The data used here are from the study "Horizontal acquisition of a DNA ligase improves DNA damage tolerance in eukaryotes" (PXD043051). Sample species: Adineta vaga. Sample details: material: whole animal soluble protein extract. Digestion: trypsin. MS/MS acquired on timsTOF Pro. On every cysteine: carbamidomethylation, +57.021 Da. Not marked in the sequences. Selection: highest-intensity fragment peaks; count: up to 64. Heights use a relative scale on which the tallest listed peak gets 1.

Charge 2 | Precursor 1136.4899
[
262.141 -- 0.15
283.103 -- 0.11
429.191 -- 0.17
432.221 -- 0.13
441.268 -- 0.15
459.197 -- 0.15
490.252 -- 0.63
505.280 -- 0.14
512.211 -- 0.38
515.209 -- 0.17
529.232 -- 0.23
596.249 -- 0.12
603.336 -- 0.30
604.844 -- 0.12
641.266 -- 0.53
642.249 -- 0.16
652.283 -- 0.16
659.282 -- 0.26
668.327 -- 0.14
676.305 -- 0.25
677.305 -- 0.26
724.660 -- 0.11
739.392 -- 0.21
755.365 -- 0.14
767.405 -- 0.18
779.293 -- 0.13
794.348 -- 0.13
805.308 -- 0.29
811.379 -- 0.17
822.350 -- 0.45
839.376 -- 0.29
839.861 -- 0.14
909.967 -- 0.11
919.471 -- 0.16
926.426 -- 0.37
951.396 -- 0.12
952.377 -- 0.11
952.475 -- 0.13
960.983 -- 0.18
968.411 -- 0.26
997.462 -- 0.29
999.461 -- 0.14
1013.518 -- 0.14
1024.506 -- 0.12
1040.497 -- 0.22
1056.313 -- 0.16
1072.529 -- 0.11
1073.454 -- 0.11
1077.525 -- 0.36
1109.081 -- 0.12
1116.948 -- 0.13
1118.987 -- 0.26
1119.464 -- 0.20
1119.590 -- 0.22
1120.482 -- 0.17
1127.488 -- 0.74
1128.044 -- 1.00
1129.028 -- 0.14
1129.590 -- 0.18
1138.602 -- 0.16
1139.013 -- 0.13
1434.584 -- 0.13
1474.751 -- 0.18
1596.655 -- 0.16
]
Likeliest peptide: QANNTFYEFCACYLDLDK (very strong, 99%)
PTMs: only the fixed ones; Theoretical neutral mass: 2270.9613 Da; Cleavages seen: 9 of 17; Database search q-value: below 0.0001; Measured neutral mass: 2270.965 Da
Peak identities: 262.141: y2, 490.252: y4, 512.211: b5-NH3, 529.232: b5, 603.336: y5, 659.282: b6-NH3, 676.305: b6, 811.379: a7, 822.350: b7-NH3, 839.376: b7, 926.426: y7, 951.396: b8-NH3, 968.411: b8, 997.462: y8, 1127.488: precursor-H2O^2, 1596.655: y12